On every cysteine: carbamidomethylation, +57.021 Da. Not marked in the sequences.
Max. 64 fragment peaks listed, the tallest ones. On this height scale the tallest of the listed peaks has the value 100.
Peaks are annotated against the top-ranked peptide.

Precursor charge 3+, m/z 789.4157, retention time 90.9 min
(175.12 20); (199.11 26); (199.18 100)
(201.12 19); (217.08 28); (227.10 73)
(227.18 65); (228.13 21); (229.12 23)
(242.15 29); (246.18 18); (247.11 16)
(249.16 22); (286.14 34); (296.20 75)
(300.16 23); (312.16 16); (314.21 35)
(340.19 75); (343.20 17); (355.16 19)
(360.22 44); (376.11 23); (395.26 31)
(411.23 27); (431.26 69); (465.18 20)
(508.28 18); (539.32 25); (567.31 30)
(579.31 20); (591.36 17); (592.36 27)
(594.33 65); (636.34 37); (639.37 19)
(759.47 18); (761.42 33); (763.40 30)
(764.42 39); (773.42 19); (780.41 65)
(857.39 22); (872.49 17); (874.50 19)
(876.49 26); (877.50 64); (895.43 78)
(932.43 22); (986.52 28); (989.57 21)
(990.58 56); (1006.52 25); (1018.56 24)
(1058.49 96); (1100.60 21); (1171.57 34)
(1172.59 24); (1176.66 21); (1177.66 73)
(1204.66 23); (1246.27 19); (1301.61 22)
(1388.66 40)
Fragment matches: 246.18 -> y2, 360.22 -> y3, 431.26 -> y4, 594.33 -> y5, 780.41 -> y6, 895.43 -> y7, 1058.49 -> y8, 1171.57 -> y9, 227.18 -> b2, 314.21 -> b3, 639.37 -> b6, 343.20 -> y3-NH3, 296.20 -> b3-H2O, 395.26 -> b4-H2O, 1177.66 -> b12-H2O, 199.18 -> a2, 199.11 -> internal PE-CO, 201.12 -> internal IS, 217.08 -> internal SE, 227.10 -> internal PE, 228.13 -> internal AGV, 242.15 -> internal IAG, 340.19 -> internal PEI, 411.23 -> internal PEIA, 465.18 -> internal YDW
Matches:
1. IISVPEIAGVSELYDWYANVK | high
Molecular formula: C111H168N24O33
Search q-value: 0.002
Neutral mass: 2365.225 Da
Order not fixed by the main ion series: V4-E6, I7-E12, V20-K21

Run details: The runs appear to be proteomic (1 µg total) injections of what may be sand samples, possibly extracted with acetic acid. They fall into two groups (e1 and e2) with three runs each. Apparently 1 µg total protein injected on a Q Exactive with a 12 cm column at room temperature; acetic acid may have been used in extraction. Digested with trypsin. Fragmentation technique: HCD.